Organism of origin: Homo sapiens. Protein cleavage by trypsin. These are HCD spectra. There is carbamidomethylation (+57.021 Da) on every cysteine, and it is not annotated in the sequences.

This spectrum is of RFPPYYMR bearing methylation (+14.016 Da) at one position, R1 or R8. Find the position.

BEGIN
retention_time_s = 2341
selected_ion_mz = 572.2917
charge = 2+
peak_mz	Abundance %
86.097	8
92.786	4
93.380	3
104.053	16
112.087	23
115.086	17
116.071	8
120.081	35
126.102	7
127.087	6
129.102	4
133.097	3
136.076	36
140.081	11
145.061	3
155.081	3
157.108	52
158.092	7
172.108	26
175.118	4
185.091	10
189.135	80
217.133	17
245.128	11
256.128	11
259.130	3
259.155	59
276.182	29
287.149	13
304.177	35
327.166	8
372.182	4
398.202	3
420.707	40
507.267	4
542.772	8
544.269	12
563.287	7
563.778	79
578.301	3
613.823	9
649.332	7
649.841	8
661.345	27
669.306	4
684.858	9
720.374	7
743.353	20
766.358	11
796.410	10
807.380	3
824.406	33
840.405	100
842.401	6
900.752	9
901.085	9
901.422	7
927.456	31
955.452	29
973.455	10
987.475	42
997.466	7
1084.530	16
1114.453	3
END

It is on R8, making the peptide RFPPYYMR(+14.02). What is seen for y1 at 189.135, y6 at 840.405 and y7 at 987.475 fits R8 and does not fit R1.

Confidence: confident, 99%
Peak annotations: 104.053 immonium M; 112.087 immonium R-NH3; 120.081 immonium F; 136.076 immonium Y; 172.108 y1-NH3; 189.135 y1; 217.133 internal FP-CO; 245.128 internal FP; 276.182 a2; 287.149 b2-NH3; 304.177 b2; 372.182 y5^2; 420.707 y6^2; 563.287 precursor-H2O^2; 563.778 precursor-NH3^2; 661.345 b5; 743.353 y5; 796.410 a6; 807.380 b6-NH3; 824.406 b6; 840.405 y6; 927.456 a7; 955.452 b7; 987.475 y7